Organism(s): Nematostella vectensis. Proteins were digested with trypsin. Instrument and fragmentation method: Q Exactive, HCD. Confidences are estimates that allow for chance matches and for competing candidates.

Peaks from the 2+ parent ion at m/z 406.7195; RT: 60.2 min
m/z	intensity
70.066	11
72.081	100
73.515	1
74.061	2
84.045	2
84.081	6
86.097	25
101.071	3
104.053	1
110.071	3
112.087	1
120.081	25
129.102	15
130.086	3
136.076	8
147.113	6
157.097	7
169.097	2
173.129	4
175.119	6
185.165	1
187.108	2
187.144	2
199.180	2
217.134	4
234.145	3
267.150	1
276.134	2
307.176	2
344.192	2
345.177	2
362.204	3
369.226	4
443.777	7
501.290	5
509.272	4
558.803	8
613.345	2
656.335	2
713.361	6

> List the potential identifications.
- VGFFQSK: confident

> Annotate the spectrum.
72.081: Imm-V
120.081: Imm-F
129.102: a2
157.097: b2
84.081: Imm-K-17
147.113: y1
713.361: y6
509.272: y4
234.145: y2
101.071: Imm-Q
362.204: y3
130.086: y1-17
276.134: internal-FQ
84.045: Imm-Q-17
345.177: y3-17
656.335: y5
344.192: y3-18

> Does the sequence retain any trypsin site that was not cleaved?
There are none.

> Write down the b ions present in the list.
b2.

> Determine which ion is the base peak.
The ion Imm-V accounts for m/z 72.081: the immonium ion of valine.